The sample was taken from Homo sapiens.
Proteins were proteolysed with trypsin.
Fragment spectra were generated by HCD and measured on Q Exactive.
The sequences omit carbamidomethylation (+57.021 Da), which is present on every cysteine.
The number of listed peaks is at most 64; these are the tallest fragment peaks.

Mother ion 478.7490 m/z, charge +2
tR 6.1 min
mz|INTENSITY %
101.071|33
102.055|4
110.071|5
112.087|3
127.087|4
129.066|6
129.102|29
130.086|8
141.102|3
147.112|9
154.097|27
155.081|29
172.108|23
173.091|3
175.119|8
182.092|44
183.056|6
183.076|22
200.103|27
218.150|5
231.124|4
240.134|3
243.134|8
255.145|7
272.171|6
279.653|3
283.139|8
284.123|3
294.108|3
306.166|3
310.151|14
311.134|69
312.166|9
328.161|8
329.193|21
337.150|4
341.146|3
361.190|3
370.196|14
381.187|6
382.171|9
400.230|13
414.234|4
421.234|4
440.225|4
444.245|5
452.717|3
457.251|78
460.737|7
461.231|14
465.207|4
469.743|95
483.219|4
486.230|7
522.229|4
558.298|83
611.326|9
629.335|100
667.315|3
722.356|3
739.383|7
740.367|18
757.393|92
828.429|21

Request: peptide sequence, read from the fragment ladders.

Neutral precursor mass: 955.483 Da, from m/z 478.7490 at charge 2+.

y series read C-terminus first; origin at water plus a proton (19.018):
y1 175.119: +156.101 = R
y2 272.171: +97.052 = P
y3 329.193: +57.022 = G
y4 400.230: +71.037 = A
y5 457.251: +57.021 = G
y6 558.298: +101.047 = T
y7 629.335: +71.037 = A
y8 757.393: +128.058 = Q
y9 828.429: +71.036 = A
Subtracting the last y ion from MH+: 128.06 = Q

b fragments, read from the N-terminus, starting with one proton (1.007):
b2 200.103: +199.096 = maybe A + Q; order not shown
b3 328.161: +128.058 = Q

Peptide matched to the spectrum: QAQATGAGPR, computed mass 955.484 Da.

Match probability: 99%
Identified fragments: y7 = 629.335, p-H2O^2 = 469.743, y8 = 757.393, y6 = 558.298, y5 = 457.251, b3-NH3 = 311.134, b2-H2O = 182.092, a1 = 101.071, int(GP) = 155.081, b2 = 200.103, a2 = 172.108, b2-NH3 = 183.076, y3 = 329.193, y9 = 828.429, y8-NH3 = 740.367, y8-H2O^2 = 370.196, b3-H2O = 310.151, y4 = 400.230, b4-NH3 = 382.171, y3-NH3 = 312.166, y7-H2O = 611.326, y1 = 175.119, int(GAGP) = 283.139, b3 = 328.161, y8-H2O = 739.383, y2-NH3 = 255.145, int(GA) = 129.066, y2 = 272.171, b4-H2O = 381.187, b5-NH3 = 483.219, int(GP-CO) = 127.087, y5-NH3 = 440.225, y6^2 = 279.653, int(AT) = 173.091, y7-H2O^2 = 306.166, immonium R-NH3 = 112.087, b8-H2O = 667.315